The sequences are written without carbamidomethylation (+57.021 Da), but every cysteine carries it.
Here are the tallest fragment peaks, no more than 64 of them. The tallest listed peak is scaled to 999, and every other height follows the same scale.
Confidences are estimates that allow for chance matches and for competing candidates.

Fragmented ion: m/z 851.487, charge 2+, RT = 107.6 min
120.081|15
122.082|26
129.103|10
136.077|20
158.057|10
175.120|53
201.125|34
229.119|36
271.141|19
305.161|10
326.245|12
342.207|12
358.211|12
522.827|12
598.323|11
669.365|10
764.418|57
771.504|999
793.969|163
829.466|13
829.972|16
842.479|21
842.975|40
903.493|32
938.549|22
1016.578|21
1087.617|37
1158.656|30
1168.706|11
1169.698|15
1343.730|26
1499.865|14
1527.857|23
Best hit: DLLGQAAIRPLTMFR
Confidence: confident, 99%
Calculated monoisotopic mass: 1700.9396 Da
Share of listed intensity explained: 36%
Precursor neutral mass: 1700.959 Da
Order taken from the database: G4-A6, I8-R9, P10-F14
Interpreted peaks: 175.12 = y1 +R; 764.42 = y6; 793.97 = y14(2+); 229.12 = b2 +DL; 342.21 = b3 +L; 598.32 = b6 +GQA; 669.37 = b7 +A; 938.55 = b9 +IR; 1527.86 = b14; 305.16 = y2-NH3; 903.49 = y7-NH3; 1016.58 = y8-NH3; 1087.62 = y9-NH3; 1158.66 = y10-NH3; 1343.73 = y12-NH3; 201.13 = a2; 842.48 = precursor-H2O(2+); 842.98 = precursor-NH3(2+); 271.14 = internal QAA; 120.08 = Imm-F

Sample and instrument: Species in the dataset: Ixodes scapularis and Oryctolagus cuniculus. The sample: extract: urea protein extract, trypsin digest. The protease here was trypsin. Instrument used: Q Exactive HF.